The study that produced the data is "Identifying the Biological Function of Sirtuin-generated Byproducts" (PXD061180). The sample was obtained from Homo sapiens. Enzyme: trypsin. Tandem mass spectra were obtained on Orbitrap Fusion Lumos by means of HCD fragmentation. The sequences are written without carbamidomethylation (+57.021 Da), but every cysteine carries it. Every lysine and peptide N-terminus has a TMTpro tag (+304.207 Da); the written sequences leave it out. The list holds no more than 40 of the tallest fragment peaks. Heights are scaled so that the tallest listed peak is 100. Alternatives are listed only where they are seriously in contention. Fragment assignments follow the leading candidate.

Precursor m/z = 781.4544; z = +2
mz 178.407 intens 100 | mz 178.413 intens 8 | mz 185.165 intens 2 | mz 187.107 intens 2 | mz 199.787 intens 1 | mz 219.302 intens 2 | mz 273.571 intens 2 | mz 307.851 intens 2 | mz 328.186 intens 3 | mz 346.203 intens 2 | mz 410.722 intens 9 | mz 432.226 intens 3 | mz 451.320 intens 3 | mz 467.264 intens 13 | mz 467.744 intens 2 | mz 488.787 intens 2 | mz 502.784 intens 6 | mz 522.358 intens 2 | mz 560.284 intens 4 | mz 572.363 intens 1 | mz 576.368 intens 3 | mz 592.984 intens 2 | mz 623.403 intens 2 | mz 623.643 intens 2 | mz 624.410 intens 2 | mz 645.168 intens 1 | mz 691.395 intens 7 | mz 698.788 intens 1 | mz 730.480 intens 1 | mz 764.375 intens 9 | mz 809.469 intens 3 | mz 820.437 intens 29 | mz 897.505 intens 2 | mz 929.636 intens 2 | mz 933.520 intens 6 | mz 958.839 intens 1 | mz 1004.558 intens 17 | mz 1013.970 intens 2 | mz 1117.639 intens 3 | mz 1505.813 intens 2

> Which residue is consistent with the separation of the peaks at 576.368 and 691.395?
For a gap of 115.027, the match is aspartate (D), with residue mass 115.027.

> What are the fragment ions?
b5 820.437, b7 1004.558, b4 691.395, b6 933.520, b8 1117.639, b3 576.368, y3-H2O 328.186

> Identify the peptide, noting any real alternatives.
{"SLADELALVDVL": "confident"}

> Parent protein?
L-lactate dehydrogenase B chain (LDHB, P07195), residues 44 to 55.